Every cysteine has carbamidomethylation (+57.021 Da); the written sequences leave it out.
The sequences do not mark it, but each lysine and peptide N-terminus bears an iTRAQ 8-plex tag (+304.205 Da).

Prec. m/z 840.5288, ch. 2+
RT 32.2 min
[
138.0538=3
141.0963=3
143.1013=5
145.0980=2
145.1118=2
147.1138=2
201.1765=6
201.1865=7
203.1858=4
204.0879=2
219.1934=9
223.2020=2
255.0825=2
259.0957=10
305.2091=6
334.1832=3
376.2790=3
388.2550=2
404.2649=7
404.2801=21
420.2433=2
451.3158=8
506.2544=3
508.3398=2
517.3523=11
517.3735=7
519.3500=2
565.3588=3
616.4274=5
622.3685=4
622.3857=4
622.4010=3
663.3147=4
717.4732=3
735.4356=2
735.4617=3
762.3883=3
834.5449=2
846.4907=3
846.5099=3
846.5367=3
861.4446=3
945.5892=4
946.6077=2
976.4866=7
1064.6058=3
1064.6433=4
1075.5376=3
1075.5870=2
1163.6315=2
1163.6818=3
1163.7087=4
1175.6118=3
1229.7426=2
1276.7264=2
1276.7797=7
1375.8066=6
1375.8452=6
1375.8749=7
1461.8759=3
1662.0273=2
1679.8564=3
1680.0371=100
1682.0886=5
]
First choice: VIVTEVLGGGK - 0.99
Modified residues: only the fixed ones | Molecular formula: C62[13C]14H134N18[15N]2O21 | Theoretical neutral mass: 1679.0443 Da | Bonds covered: 10 of 10 | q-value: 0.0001 | Precursor neutral mass: 1679.043 Da | Residues the ladder does not order: none
Ion assignments: 376.2790 is a1+; 404.2801 is b1+; 451.3158 is y1+; 508.3398 is y2+; 517.3735 is b2+; 565.3588 is y3+; 616.4274 is b3+; 622.3857 is y4+; 717.4732 is b4+; 735.4617 is y5+; 834.5449 is y6+; 846.5367 is b5+; 945.5892 is b6+; 1064.6433 is y8+; 1163.6818 is y9+; 1229.7426 is b10+; 1276.7797 is y10+

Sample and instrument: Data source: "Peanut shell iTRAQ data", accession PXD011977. The biological source of the sample is Arachis hypogaea. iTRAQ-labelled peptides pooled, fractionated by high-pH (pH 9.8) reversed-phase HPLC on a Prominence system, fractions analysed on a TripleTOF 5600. The sample: run type: fraction series; material: shell; extract: high-pH reversed-phase peptide fraction; itraq channels: mixed treatment conditions. Enzyme: trypsin. Instrument: TripleTOF 5600.